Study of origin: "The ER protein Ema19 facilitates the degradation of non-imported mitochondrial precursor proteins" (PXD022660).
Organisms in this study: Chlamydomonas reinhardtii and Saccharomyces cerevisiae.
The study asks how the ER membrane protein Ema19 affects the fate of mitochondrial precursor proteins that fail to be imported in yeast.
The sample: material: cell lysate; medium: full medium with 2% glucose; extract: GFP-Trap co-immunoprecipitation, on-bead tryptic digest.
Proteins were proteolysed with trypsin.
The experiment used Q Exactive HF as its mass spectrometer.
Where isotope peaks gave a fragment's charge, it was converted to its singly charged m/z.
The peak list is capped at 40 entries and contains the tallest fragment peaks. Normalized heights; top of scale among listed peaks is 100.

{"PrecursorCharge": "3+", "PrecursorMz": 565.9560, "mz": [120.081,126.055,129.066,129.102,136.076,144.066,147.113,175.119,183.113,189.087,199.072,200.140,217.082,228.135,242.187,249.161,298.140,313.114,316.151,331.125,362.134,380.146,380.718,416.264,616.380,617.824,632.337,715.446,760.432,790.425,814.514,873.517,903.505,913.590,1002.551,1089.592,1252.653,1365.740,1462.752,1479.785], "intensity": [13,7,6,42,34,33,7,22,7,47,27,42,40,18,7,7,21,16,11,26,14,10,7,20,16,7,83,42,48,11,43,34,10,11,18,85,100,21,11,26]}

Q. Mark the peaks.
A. 175.119 y(1) +R; 416.264 y(4) +GLA; 632.337 y(6) +SE; 760.432 y(7) +K; 380.718 y(7)++; 873.517 y(8) +L; 1002.551 y(9) +E; 1089.592 y(10) +S; 1252.653 y(11) +Y; 1365.740 y(12) +I; 1479.785 y(13) +N; 217.082 b(2) +DT; 331.125 b(3) +N; 617.824 y(11)-H2O++; 1462.752 y(13)-NH3; 199.072 b(2)-H2O; 313.114 b(3)-H2O; 189.087 a(2); 200.140 int(NI-CO); 228.135 int(NI); 242.187 int(LK); 362.134 int(YSE-H2O); 380.146 int(YSE); 136.076 imm Y

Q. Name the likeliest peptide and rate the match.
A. {"DTNIYSELKSEGLAR": "near certain, 99%"}

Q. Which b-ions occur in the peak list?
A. b2 and b3.

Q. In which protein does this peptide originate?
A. Isoleucine--tRNA ligase, cytoplasmic (ILS1, P09436, Saccharomyces cerevisiae), residues 975 to 989.

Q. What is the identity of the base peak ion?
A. m/z 1252.653 is labelled y(11), which refers to the last 11 residues (YSELKSEGLAR), charge 1+.

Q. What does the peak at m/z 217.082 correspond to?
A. mz=217.082; ion=b(2); description=the first 2 residues (DT), charge 1+